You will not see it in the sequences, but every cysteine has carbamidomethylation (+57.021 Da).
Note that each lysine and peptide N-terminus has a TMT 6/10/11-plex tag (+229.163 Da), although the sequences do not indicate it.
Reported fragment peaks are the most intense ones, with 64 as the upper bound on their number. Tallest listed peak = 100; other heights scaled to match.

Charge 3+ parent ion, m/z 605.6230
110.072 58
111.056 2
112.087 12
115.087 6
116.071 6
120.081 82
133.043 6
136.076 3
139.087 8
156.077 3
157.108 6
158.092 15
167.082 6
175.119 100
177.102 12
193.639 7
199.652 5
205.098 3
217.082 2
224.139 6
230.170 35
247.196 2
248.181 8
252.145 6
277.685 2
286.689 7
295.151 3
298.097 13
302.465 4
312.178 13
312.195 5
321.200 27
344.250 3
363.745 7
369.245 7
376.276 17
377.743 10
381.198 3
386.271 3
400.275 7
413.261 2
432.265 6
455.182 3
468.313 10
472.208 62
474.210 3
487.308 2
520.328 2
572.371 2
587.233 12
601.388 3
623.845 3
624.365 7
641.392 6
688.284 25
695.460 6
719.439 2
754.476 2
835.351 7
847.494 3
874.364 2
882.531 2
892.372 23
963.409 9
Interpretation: RVSS[Phospho]LAGFTDCHR
How sure: 0.95
Other possibilities: none found
Monoisotopic mass: 1813.8498 Da
Intensity explained: 80%
Cleavages seen: 10 of 12
Protein match: Transient receptor potential cation channel subfamily M member 7 (TRPM7, Q96QT4)
Location: 1474-1486
Measured neutral mass: 1813.847 Da
Order not fixed by the main ion series: V2-S3, S4-L5
Marked peaks: 175.12 y1, 120.08 imm F, 472.21 y3, 110.07 imm H, 230.17 whole tag, 321.20 b4-H3PO4^2, 688.28 y5, 892.37 y7, 158.09 y1-NH3, 298.10 internal CH, 312.18 y2, 177.10 internal GF-CO, 112.09 imm R-NH3, 587.23 y4, 377.74 b5-H3PO4^2, 468.31 b2-NH3, 963.41 y8, 193.64 b1^2, 835.35 y6, 286.69 b3^2, 641.39 b4-H3PO4, 133.04 imm C(cam), 157.11 y1-H2O, 455.18 y3-NH3, 295.15 y2-NH3, 205.10 internal GF, 386.27 b1, 754.48 b5-H3PO4, 413.26 b6-H3PO4^2, 882.53 b7-H3PO4, 277.69 b3-H2O^2, 217.08 internal TD, 874.36 y7-H2O, 572.37 b3

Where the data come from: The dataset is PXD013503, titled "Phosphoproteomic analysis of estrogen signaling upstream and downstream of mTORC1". The biological source of the sample is Homo sapiens. What were the spectra measured on? Q Exactive.